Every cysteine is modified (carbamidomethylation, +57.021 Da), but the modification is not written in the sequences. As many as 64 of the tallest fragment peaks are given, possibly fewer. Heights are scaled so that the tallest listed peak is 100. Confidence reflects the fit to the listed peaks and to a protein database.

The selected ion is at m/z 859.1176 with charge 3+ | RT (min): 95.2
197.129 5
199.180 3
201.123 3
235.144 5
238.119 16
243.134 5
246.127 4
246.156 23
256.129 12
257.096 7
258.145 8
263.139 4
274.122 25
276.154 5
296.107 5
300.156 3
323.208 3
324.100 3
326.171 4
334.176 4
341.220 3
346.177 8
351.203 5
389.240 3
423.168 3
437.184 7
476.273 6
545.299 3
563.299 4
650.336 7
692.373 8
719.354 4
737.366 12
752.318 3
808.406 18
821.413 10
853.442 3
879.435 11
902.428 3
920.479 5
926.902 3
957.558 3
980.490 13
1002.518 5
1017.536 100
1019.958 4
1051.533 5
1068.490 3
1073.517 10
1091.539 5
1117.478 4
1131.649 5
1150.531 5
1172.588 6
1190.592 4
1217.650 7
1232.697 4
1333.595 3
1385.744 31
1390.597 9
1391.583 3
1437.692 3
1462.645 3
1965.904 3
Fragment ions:
y2 +AR: 246.16
y5 +AID: 545.30
y6 +F: 692.37
y7 +E: 821.41
y8 +V: 920.48
y9 +P: 1017.54
y11 +SL: 1217.65
y13 +PA: 1385.74
b2 +VT: 201.12
b12: 1091.54
b13 +V: 1190.59
b12-H2O: 1073.52
b13-H2O: 1172.59
prec-NH3+++: 853.44
int. VP: 197.13
int. PAS-H2O: 238.12
int. PAS: 256.13
int. GLS: 258.15
int. AID: 300.16
int. PVE: 326.17
Shortlist: {"VTASGPGLSTYGVPASLPVEFAIDAR": 0.90}
Mods: none; Chemical formula: C116H183N29O37; Calculated monoisotopic mass: 2574.3330 Da; Precursor error: -0.8 ppm; Matched intensity: 52%; Cleavages seen: 10 of 25; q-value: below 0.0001; Neutral mass: 2574.331 Da

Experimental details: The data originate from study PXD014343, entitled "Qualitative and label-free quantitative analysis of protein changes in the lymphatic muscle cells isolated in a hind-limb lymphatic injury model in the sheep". Sample species: Ovis aries. Protein cleavage by trypsin. Mass spectrometer used: Q Exactive.